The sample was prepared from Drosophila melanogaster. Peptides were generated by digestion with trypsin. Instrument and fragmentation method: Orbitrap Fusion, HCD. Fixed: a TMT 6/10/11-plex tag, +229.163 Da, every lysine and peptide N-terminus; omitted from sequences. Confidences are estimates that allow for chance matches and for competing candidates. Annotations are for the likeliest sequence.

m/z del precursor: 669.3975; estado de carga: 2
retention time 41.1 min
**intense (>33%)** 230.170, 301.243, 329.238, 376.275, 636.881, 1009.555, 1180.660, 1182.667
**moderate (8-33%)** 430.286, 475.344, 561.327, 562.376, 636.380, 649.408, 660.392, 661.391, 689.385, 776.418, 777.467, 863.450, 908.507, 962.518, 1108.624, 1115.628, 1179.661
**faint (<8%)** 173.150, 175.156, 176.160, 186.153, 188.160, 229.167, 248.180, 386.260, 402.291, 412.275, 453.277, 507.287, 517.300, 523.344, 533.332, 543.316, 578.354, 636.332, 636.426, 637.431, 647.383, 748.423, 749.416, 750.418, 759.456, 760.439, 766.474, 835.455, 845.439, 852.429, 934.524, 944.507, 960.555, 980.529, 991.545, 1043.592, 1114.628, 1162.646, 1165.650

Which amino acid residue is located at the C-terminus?
K (lysine).

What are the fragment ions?
* 376.275 = y1+
* 475.344 = y2+
* 562.376 = y3+
* 649.408 = y4+
* 777.467 = y5+
* 908.507 = y6+
* 1009.555 = y7+
* 329.238 = b1+
* 430.286 = b2+
* 561.327 = b3+
* 689.385 = b4+
* 776.418 = b5+
* 863.450 = b6+
* 962.518 = b7+
* 759.456 = y5-H2O+
* 760.439 = y5-NH3+
* 991.545 = y7-H2O+
* 412.275 = b2-H2O+
* 543.316 = b3-H2O+
* 845.439 = b6-H2O+
* 944.507 = b7-H2O+
* 301.243 = a1+
* 402.291 = a2+
* 533.332 = a3+
* 661.391 = a4+
* 748.423 = a5+
* 835.455 = a6+
* 934.524 = a7+
* 660.392 = precursor-H2O++
* 230.170 = tag ion

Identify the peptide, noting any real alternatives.
1) VTMQSSVK (almost certain, 99%)

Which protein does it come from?
Dihydropyrimidine dehydrogenase [NADP(+)] (su(r), Q4TWT4), residues 465 to 472.

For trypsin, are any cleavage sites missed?
It has none.

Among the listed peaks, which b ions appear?
b1, b2, b3, b4, b5, b6 and b7.